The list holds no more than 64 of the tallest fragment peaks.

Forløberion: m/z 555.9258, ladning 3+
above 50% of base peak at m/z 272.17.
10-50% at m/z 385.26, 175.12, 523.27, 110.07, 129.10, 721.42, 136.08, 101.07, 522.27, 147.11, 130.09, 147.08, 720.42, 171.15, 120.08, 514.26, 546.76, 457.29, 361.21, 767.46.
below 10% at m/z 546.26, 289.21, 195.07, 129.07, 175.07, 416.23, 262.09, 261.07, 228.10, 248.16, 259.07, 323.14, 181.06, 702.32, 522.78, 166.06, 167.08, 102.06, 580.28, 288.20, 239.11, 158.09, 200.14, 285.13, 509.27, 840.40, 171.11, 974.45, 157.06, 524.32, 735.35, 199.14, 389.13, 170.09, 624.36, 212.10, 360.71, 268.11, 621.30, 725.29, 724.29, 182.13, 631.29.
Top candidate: SSAAHTHSNTYNFTK
Est. probability: 90%
Other possibilities: none
Formula: C71H104N22O25; Calculated monoisotopic mass: 1664.7543 Da; Error: +0.8 ppm; Matched intensity: 25%; Bond coverage: 5 of 14
Marked peaks:
- 110.07: imm. H
- 120.08: imm. F
- 129.10: y1-H2O+
- 130.09: y1-NH3+
- 136.08: imm. Y
- 147.08: a2+
- 147.11: y1+
- 157.06: b2-H2O+
- 175.07: b2+
- 228.10: b3-H2O+
- 248.16: y2+
- 509.27: y4+
- 702.32: y12-NH3++
- 974.45: y8+

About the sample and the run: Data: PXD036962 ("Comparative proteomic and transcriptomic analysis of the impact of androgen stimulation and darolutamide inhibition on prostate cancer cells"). Organism: Homo sapiens. Conditions of this sample: strain: VCaP; material: prostate cancer cell line. Digestion protease: trypsin. Instrument and fragmentation method: Q Exactive Plus, HCD.